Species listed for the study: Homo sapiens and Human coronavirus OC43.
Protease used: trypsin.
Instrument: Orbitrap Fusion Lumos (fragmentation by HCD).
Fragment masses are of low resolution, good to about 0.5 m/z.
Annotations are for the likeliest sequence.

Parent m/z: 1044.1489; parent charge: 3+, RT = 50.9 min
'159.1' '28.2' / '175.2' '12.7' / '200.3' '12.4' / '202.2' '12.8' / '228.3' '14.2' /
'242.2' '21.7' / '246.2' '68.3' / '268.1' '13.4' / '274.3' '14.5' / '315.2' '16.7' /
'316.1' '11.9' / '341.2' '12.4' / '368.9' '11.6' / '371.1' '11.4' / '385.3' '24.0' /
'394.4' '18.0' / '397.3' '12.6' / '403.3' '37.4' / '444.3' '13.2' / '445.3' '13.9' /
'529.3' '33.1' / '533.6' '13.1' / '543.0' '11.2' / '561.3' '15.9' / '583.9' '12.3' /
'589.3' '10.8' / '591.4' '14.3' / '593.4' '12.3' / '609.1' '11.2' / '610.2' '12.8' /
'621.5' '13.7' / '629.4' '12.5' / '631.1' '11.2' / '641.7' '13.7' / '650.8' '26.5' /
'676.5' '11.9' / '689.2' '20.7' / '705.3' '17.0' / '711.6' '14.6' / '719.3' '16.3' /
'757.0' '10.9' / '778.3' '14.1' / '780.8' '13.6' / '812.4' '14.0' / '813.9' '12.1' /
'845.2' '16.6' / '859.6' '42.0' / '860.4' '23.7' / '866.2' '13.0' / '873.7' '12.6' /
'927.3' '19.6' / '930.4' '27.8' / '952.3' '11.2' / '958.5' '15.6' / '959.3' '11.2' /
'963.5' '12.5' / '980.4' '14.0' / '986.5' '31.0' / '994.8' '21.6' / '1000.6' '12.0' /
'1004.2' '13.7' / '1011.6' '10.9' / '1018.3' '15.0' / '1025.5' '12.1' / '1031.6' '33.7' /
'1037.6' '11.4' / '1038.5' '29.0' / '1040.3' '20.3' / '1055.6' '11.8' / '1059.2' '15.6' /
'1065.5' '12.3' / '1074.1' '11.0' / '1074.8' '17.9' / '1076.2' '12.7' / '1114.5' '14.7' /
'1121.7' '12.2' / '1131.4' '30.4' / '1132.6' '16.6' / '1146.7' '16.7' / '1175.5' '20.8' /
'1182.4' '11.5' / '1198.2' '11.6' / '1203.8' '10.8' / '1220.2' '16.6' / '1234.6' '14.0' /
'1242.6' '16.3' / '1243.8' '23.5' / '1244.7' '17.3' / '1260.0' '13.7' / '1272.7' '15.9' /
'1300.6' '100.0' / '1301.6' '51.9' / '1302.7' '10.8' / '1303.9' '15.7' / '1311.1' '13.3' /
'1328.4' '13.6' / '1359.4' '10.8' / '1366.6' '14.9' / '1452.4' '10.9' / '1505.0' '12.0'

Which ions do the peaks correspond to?
imm(W) at 159.1 | y1 at 175.2 | y2 at 246.2 | b2 at 274.3 | b3 at 403.3 | y5 at 529.3 | b4 at 589.3 | y6 at 689.2 | y8 at 859.6 | y8+i at 860.4 | b8 at 927.3 | y9 at 930.4 | y20^2 at 1025.5 | y10 at 1031.6 | parent-H2O^3 at 1038.5 | y21^2 at 1074.1 | y11 at 1146.7 | y13 at 1300.6

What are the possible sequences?
WSEWPGPSGPPGPELQQPGDTAGLC[+57.0215]PADAR [very strong]

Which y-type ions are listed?
y1, y2, y5, y6, y8, y9, y10, y11, y13, y20 and y21.

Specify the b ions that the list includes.
b2, b3, b4 and b8.

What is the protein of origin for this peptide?
PIDD1 alternative open reading frame protein (PIDD1, C0HMD6, Homo sapiens), residues 130 to 159.

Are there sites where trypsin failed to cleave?
The peptide contains none.